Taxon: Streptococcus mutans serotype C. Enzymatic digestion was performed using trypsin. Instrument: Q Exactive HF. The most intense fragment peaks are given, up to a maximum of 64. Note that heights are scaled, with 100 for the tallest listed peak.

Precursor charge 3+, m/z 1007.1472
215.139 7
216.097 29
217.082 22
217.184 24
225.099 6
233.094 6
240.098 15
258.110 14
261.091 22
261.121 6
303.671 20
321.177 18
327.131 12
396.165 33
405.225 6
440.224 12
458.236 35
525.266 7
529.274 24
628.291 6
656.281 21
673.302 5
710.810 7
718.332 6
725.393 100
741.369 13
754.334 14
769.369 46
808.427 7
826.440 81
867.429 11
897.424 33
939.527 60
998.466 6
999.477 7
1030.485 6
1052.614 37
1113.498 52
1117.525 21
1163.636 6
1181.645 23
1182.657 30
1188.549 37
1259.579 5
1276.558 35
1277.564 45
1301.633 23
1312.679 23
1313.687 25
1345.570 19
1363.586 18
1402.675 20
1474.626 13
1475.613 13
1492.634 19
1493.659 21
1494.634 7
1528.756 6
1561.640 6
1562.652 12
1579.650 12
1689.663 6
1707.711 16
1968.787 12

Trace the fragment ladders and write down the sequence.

Precursor m/z 1007.1472, charge 3+, neutral mass 3018.420 Da.

Start at 19.018 (water plus a proton) and follow the y series from the C-terminus:
y 321.177: +302.159 = a gap, not read here
y 458.236: +137.059 = H
y 529.274: +71.038 = A
y 725.393: +196.119 = a gap, perhaps P + V
y 826.440: +101.047 = T
y 939.527: +113.087 = L/I
y 1052.614: +113.087 = L/I
y 1181.645: +129.031 = E
y 1312.679: +131.034 = M
From the last y ion to the whole peptide (MH+): 1706.75 = a gap, not read here

The b ions, taken from the N-terminus, build up from a proton (1.007):
b 396.165: +395.158 = a gap, not read here
b 656.281: +260.116 = a gap, perhaps L/I + M(+15.99), or P + Y
b 769.369: +113.088 = L/I
b 897.424: +128.055 = Q
b 998.466: +101.042 = T
b 1113.498: +115.032 = D
b 1276.558: +163.060 = Y
b 1363.586: +87.028 = S
b 1492.634: +129.048 = E
b 1579.650: +87.016 = S
b 1707.711: +128.061 = Q

What the steps support is [395.158][260.116]LQTDYSESQMELLT[196.119]AH[302.159]; they leave the rest open. L = Leu or Ile.

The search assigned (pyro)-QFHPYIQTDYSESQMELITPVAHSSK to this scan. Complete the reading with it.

The gap of 395.158 is (pyro)-QFH, calculated 395.159.
The gap of 260.116 is PY, calculated 260.116.
The gap of 196.119 is PV, calculated 196.121.
The gap of 302.159 is SSK, calculated 302.159.
Its calculated mass is 3018.407 Da, and the precursor gives 3018.420.

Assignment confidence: high
Ions assigned: y7+ 725.393, y8+ 826.440, y9+ 939.527, b9+ 1113.498, b6+ 769.369, b10+ M+1 1277.564, y10+ 1052.614, b10+ 1276.558, y4+ 458.236, b7+ 897.424, b3+ 396.165, y11+ M+1 1182.657, internal SQ 216.097, y12+ M+1 1313.687, y5+ 529.274, y11+ 1181.645, y12+ 1312.679, internal ME 261.091, internal TD 217.082, y20-NH3++ 1117.525, b5+ 656.281, b12+ 1492.634, b11-H2O+ 1345.570, y3+ 321.177, b11+ 1363.586, b14+ 1707.711, b12-NH3+ 1475.613, b12-H2O+ 1474.626, a6+ 741.369, b13+ 1579.650, b13-NH3+ 1562.652, y4-H2O+ 440.224, b8+ M+1 999.477, y8-H2O+ 808.427, internal IT 215.139, a5+ 628.291, b13-H2O+ 1561.640, y11-H2O+ 1163.636, b8+ 998.466, internal PY 261.121, internal ME-CO 233.094, internal HS 225.099, internal PVAH 405.225, b11-H2O++ 673.302